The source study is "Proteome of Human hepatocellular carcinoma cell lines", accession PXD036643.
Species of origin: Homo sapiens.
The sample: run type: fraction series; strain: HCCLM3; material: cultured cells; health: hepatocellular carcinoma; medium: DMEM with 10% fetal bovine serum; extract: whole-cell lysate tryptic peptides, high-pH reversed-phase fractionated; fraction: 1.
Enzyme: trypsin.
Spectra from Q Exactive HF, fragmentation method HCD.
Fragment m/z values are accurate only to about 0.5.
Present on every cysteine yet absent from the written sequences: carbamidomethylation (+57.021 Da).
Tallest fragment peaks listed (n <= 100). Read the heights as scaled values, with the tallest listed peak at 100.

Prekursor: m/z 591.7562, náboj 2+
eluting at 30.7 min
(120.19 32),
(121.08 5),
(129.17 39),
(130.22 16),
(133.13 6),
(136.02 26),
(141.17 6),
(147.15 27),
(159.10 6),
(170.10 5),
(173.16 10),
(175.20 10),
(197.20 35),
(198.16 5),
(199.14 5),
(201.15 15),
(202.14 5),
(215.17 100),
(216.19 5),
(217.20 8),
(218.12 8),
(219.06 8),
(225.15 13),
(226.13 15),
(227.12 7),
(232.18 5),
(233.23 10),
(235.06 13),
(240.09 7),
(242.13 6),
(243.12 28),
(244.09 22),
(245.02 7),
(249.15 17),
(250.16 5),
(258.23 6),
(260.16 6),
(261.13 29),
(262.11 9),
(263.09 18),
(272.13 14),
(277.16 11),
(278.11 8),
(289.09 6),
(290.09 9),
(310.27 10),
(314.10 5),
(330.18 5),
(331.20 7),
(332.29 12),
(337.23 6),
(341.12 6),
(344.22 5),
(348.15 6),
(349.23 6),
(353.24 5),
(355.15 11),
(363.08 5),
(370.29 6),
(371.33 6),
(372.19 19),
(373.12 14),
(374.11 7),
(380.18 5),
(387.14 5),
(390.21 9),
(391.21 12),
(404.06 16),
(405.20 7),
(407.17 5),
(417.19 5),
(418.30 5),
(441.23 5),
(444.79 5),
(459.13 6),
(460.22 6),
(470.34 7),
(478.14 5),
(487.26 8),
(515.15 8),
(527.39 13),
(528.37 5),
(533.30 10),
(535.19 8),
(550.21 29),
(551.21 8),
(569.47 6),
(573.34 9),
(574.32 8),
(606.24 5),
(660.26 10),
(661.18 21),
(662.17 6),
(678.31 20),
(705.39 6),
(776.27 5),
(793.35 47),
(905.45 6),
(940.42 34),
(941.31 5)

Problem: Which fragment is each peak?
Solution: y1 147.15 | y2 261.13 | y4 550.21 | y5 678.31 | y6 793.35 | y7 940.42 | y8(2+) 527.39 | b2 243.12 | y1-H2O 129.17 | y5-H2O 660.26 | b2-H2O 225.15 | b4-H2O 487.26 | b7-NH3 905.45 | a2 215.17 | b3-H2O or y3-H2O 372.19 | y3 or b3 390.21 | immonium F 120.19 | y4 13C 551.21 | y7 13C 941.31

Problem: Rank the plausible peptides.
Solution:
#1 ELFDQCENK [very high, 99%]